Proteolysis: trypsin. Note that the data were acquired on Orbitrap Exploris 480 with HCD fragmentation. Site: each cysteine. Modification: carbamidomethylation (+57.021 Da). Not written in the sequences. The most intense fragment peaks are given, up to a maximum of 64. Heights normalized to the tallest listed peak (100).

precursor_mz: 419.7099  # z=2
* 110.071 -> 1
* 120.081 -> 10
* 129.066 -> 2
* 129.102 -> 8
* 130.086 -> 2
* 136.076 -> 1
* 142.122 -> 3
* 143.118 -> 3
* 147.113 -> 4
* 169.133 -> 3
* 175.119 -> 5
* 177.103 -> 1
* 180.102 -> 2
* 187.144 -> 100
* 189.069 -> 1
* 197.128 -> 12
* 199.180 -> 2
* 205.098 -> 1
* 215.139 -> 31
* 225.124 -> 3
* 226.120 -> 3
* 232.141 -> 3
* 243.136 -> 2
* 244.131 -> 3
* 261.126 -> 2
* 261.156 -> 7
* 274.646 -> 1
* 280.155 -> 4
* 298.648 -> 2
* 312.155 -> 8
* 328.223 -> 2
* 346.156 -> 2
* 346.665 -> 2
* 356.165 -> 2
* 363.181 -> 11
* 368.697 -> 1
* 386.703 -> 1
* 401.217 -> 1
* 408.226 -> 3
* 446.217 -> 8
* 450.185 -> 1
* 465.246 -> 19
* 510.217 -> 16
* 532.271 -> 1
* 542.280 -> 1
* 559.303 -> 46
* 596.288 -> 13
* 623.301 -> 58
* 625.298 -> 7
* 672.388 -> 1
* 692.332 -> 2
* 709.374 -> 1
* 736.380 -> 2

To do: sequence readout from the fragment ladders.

The precursor at m/z 419.7099 with charge 2+ has a neutral mass of 837.405 Da.

y-ion ladder, read starting at the C-terminus, from H2O plus a proton (19.018):
y1 147.113: +128.095 = K
y2 261.156: +114.043 = N
y3 408.226: +147.070 = F
y4 465.246: +57.020 = G
y5 596.288: +131.042 = M
y6 709.374: +113.086 = L/I
The gap from the last y ion to the whole peptide (MH+) is 129.04, which corresponds to E

The spectrum is assigned to ELMGFNK, calculated mass 837.405 Da. The ladders do not distinguish L from I.

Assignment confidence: almost certain, 99%
Peak assignments: 120.081 F immonium, 129.102 y1-H2O, 130.086 y1-NH3, 147.113 y1, 215.139 a2, 225.124 b2-H2O, 243.136 b2, 244.131 y2-NH3, 261.156 y2, 298.648 y5++, 356.165 b3-H2O, 408.226 y3, 450.185 int MGFN, 465.246 y4, 596.288 y5, 709.374 y6
Probably co-isolated: TILM(+15.99)MGR [z=2] - 175.119 y1, 232.141 y2, 328.223 b3, 363.181 y3, 510.217 y4, 623.301 y5